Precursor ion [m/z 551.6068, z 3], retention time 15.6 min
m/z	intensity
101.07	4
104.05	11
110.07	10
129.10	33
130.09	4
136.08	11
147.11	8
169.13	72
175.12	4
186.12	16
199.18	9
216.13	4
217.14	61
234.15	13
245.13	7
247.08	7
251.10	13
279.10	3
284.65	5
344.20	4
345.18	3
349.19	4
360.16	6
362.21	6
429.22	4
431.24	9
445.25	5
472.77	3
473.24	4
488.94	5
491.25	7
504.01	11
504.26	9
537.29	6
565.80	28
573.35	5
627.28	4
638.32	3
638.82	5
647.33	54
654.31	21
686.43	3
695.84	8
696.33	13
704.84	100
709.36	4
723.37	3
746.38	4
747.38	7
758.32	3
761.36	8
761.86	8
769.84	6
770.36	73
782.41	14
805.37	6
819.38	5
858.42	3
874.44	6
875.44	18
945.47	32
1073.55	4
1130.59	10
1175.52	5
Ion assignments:
ion	m/z
y1 +K	147.11
y2 +S	234.15
y3 +Q	362.21
y4 +E	491.25
y5 +Y	654.31
y6 +K	782.41
y7 +Y	945.47
y7++	473.24
y8++ +K	537.29
y9 +G	1130.59
y9++	565.80
y10++ +Y	647.33
y11++ +D	704.84
y12++ +M	770.36
b2 +LM	245.13
b3 +D	360.16
y1-H2O	129.10
y1-NH3	130.09
y2-H2O	216.13
y3-H2O	344.20
y3-NH3	345.18
y10-H2O++	638.32
y10-NH3++	638.82
y11-H2O++	695.84
y11-NH3++	696.33
y12-H2O++	761.36
y12-NH3++	761.86
a2	217.14
int(GK)	186.12
int(MD)	247.08
int(DY-CO)	251.10
int(DY)	279.10
int(YGK)	349.19
imm. Q	101.07
imm. M	104.05
imm. Y	136.08
What it could be:
1. LMDYGKYKYEQSK: 0.99
PTMs: none | Monoisotopic mass: 1651.7916 Da | Error: +4.2 ppm | Explained intensity: 73% | Bonds covered: 12 of 12 | Neutral mass: 1651.799 Da | Residues whose order the peaks leave open: none

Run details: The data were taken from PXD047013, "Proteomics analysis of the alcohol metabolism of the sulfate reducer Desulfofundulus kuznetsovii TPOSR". The sample under study is from Desulfofundulus sp. TPOSR. The sample: strain: TPOSR (DSM 110707); genome: GCF_011393055.1; material: cells; treatment: lactate (20 mM) as electron donor; time: mid-exponential phase. The digestion used trypsin. Precursors were fragmented using HCD; instrument: Orbitrap Exploris 480.